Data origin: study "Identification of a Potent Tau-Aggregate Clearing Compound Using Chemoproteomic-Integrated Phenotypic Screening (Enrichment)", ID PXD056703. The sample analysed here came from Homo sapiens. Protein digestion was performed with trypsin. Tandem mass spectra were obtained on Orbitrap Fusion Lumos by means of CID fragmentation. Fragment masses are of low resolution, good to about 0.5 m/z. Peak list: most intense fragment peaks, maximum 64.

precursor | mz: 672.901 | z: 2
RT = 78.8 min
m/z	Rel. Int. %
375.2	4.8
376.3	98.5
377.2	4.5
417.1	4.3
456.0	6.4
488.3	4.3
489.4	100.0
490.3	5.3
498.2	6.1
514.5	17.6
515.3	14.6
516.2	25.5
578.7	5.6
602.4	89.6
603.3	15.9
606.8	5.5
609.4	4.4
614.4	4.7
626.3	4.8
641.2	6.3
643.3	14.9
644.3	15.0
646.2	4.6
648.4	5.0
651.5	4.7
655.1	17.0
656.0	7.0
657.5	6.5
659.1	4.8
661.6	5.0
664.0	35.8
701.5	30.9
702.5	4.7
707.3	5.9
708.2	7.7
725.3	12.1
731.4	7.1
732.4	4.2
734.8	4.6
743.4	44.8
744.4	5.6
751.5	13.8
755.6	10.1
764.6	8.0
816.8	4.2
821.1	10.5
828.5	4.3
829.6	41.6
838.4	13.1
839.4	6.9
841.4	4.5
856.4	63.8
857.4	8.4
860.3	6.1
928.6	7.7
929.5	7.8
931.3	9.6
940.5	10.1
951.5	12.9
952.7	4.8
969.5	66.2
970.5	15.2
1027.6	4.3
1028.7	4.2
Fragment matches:
376.3: y1 +K(+229.16)
489.4: y2 +I
602.4: y3 +L
701.5: y4 +V
829.6: y5 +Q
928.6: y6 +V
417.1: b4
516.2: b5 +V
644.3: b6 +Q
743.4: b7 +V
856.4: b8 +L
969.5: b9 +I
498.2: b5-H2O
626.3: b6-H2O
725.3: b7-H2O
838.4: b8-H2O
951.5: b9-H2O
664.0: parent-H2O++
377.2: y1 13C
490.3: y2 13C
603.3: y3 13C
702.5: y4 13C
744.4: b7 13C
857.4: b8 13C
952.7: b9-H2O 13C
970.5: b9 13C
First choice: SEEAVQVLIK(+229.16)
Match probability: 98%
Modified residues: a TMT 6/10/11-plex tag on K10
Formula: C57[13C]4H106N13[15N]O19
Intensity explained: 73%
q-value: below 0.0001
Measured neutral mass: 1343.787 Da
Stretches of unproven order: S1-A4